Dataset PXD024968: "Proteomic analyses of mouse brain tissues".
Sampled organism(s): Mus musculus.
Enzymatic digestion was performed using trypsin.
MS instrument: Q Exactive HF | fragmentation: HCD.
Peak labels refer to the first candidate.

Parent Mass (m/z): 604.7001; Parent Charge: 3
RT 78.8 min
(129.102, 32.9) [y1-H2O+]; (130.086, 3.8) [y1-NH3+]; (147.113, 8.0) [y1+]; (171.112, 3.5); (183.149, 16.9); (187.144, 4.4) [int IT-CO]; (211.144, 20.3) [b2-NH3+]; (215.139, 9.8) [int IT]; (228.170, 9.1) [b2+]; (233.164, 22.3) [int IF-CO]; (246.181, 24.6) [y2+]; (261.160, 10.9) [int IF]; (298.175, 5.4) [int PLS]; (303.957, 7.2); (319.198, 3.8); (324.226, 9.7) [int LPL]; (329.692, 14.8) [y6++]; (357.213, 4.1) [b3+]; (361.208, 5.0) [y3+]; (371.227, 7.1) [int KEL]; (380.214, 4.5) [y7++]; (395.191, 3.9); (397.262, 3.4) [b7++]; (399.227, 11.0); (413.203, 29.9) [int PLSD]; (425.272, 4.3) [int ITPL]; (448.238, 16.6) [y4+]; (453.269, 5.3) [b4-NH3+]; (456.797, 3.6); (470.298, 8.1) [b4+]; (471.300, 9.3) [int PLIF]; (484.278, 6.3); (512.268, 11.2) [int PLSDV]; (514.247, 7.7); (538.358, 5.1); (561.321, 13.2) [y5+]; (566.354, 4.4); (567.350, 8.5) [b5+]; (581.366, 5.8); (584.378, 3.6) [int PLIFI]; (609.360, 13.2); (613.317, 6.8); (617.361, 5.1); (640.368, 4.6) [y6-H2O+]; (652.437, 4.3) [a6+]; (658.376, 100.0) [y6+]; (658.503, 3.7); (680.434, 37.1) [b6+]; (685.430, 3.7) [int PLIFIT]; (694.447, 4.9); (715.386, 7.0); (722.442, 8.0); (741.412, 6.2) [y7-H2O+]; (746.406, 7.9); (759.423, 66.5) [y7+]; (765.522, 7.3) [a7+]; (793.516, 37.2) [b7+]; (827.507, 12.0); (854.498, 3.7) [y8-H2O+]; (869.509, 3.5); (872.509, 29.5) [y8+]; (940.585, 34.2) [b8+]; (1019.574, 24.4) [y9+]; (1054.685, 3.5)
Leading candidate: VKELPLIFITPLSDVK
Reliability: 99%
Modifications: none; Elemental formula: C87H146N18O23; Calculated monoisotopic mass: 1811.0808 Da; Mass error: -1.3 ppm; Intensity explained: 81%; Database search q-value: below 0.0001; Protein: Titin (Ttn, A2ASS6); Position in protein: 13624-13639; Species: Mus musculus; Order not shown by the fragments: V1-K2